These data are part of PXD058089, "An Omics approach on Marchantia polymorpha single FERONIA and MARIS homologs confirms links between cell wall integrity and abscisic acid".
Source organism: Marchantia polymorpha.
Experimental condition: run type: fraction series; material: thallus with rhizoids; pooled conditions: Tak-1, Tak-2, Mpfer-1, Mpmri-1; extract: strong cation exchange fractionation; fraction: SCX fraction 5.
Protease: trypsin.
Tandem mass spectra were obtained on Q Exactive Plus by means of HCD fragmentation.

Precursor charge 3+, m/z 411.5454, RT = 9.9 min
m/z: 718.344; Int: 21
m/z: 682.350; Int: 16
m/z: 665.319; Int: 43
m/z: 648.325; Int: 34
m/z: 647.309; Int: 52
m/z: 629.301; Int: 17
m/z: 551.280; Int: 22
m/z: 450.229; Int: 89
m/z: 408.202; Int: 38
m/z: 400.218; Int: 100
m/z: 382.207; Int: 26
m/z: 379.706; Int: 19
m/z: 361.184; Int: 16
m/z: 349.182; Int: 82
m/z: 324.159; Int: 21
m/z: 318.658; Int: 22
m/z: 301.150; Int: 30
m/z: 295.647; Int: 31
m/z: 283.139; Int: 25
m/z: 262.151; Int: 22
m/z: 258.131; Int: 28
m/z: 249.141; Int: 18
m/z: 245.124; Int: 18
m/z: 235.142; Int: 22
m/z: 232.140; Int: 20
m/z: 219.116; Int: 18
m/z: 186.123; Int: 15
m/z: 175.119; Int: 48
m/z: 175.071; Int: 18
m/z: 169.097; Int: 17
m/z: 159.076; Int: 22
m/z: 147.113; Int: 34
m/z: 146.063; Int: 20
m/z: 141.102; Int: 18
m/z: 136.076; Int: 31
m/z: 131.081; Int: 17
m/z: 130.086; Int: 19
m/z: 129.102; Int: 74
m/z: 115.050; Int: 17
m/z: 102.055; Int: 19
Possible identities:
  DGKVPAGGTTSSR | 99%
PTMs: none | Intensity explained: 68% | Cleavages seen: 9 of 12 | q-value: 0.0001 | Observed mass: 1231.614 Da | Residues whose order the peaks leave open: D1-K3
Peak labels:
m/z: 718.344; Int: 21 "y8-H2O"
m/z: 682.350; Int: 16 "b8"
m/z: 665.319; Int: 43 "y7"
m/z: 648.325; Int: 34 "?"
m/z: 647.309; Int: 52 "y7-H2O"
m/z: 629.301; Int: 17 "?"
m/z: 551.280; Int: 22 "y5"
m/z: 450.229; Int: 89 "y4"
m/z: 408.202; Int: 38 "y9-H2O 2+"
m/z: 400.218; Int: 100 "b4"
m/z: 382.207; Int: 26 "b4-H2O"
m/z: 379.706; Int: 19 "?"
m/z: 361.184; Int: 16 "?"
m/z: 349.182; Int: 82 "y3"
m/z: 324.159; Int: 21 "y7-H2O 2+"
m/z: 318.658; Int: 22 "?"
m/z: 301.150; Int: 30 "b3"
m/z: 295.647; Int: 31 "y6-H2O 2+"
m/z: 283.139; Int: 25 "b3-H2O"
m/z: 262.151; Int: 22 "y2"
m/z: 258.131; Int: 28 "?"
m/z: 249.141; Int: 18 "b5 2+"
m/z: 245.124; Int: 18 "y2-NH3"
m/z: 235.142; Int: 22 "?"
m/z: 232.140; Int: 20 "?"
m/z: 219.116; Int: 18 "?"
m/z: 186.123; Int: 15 "int. GK"
m/z: 175.119; Int: 48 "y1"
m/z: 175.071; Int: 18 "int. SS"
m/z: 169.097; Int: 17 "int. PA"
m/z: 159.076; Int: 22 "int. GT"
m/z: 147.113; Int: 34 "?"
m/z: 146.063; Int: 20 "?"
m/z: 141.102; Int: 18 "int. PA-CO"
m/z: 136.076; Int: 31 "?"
m/z: 131.081; Int: 17 "int. GT-CO"
m/z: 130.086; Int: 19 "?"
m/z: 129.102; Int: 74 "?"
m/z: 115.050; Int: 17 "int. GG"
m/z: 102.055; Int: 19 "?"